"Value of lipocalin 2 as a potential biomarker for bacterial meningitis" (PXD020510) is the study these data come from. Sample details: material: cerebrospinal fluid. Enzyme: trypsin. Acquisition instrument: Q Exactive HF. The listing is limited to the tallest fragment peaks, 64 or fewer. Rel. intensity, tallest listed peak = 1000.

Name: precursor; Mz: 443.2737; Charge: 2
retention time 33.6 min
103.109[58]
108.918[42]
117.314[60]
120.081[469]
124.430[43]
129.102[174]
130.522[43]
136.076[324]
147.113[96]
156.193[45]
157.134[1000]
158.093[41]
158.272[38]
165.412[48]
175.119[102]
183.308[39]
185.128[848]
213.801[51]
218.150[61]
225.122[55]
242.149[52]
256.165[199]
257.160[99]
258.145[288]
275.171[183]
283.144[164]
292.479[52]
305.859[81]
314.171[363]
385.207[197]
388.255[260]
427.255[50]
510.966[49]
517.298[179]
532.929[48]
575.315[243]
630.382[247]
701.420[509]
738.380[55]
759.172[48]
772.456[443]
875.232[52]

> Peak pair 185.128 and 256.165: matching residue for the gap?
The gap comes to 71.037. The residue that fits is alanine (A), residue mass 71.037.

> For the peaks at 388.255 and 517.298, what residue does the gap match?
Subtraction gives 129.043, which matches the residue mass of glutamate (E) (129.043).

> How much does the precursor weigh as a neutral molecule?
In daltons, 884.533, from (m/z − 1.00728) × 2.

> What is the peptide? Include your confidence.
LAAIEIQK
Match probability: 99%

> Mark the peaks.
y1 at 147.113, y2 at 275.171, y3 at 388.255, y4 at 517.298, y5 at 630.382, y6 at 701.420, y7 at 772.456, b2 at 185.128, b3 at 256.165, y1-H2O at 129.102, y2-H2O at 257.160, y2-NH3 at 258.145, a2 at 157.134, IQ internal at 242.149, AIE internal at 314.171, AAIE internal at 385.207, AIEI internal at 427.255

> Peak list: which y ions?
y1, y2, y3, y4, y5, y6 and y7.

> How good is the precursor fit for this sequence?
Calc. m/z 443.2738, error -0.3 ppm.

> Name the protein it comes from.
Biotinidase (BTD, P43251), residues 279 to 286.